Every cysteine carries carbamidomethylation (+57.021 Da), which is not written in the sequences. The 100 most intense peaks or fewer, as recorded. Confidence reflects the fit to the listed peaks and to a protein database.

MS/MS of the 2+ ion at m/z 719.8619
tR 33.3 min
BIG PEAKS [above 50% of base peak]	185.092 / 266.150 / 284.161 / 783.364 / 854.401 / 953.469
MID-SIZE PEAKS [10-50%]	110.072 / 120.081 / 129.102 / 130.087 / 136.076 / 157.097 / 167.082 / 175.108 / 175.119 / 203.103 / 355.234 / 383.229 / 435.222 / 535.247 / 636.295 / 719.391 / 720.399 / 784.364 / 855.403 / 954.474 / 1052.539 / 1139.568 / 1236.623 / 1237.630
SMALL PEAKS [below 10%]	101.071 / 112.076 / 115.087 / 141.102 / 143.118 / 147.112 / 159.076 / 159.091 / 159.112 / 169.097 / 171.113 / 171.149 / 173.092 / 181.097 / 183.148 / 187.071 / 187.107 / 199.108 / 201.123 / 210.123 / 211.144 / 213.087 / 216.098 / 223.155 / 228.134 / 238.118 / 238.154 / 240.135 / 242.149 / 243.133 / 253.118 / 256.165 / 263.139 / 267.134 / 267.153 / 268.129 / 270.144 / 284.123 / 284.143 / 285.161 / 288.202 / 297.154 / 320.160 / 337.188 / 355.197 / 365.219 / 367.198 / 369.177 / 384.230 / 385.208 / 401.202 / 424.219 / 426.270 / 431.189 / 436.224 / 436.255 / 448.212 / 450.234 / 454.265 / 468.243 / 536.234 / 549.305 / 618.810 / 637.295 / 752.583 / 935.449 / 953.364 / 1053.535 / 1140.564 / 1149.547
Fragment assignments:
120.081 immonium F
143.118 internal VA-CO
159.076 internal GE-CO
159.112 internal SV-CO
169.097 internal SV-H2O
171.113 internal VA
175.108 a_2
175.119 y_1
181.097 internal TP-H2O
185.092 b_2-H2O
187.071 internal GE
187.107 internal SV
199.108 internal TP
203.103 b_2
266.150 internal PSV-H2O
267.153 internal PSV-H2O iso1
284.161 internal PSV
285.161 internal PSV iso1
320.160 internal AFT
369.177 b_4-H2O
383.229 internal PSVV
384.230 internal PSVV iso1
385.208 internal TPSV
431.189 y_4-NH3
448.212 y_4
454.265 internal PSVVA
468.243 b_5-H2O
535.247 y_5
618.810 y_12 2+
636.295 y_6
637.295 y_6 iso1
783.364 y_7
784.364 y_7 iso1
854.401 y_8
855.403 y_8 iso1
953.469 y_9
954.474 y_9 iso1
1052.539 y_10
1053.535 y_10 iso1
1139.568 y_11
1140.564 y_11 iso1
1236.623 y_12
1237.630 y_12 iso1
Matches:
  TTPSVVAFTSSGER: 99%
Mods: none | Chemical formula: C61H99N17O23 | Mass error: -0.5 ppm | Intensity explained: 64% | Bonds covered: 10 of 13 | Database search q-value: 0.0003 | Neutral mass: 1437.709 Da | Residues the ladder does not order: S11-E13

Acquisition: Species: Macrostomum lignano. Conditions of this sample: strain: DV1. Digested with trypsin. Mass spectrometer: Q Exactive. Fragmentation method: HCD.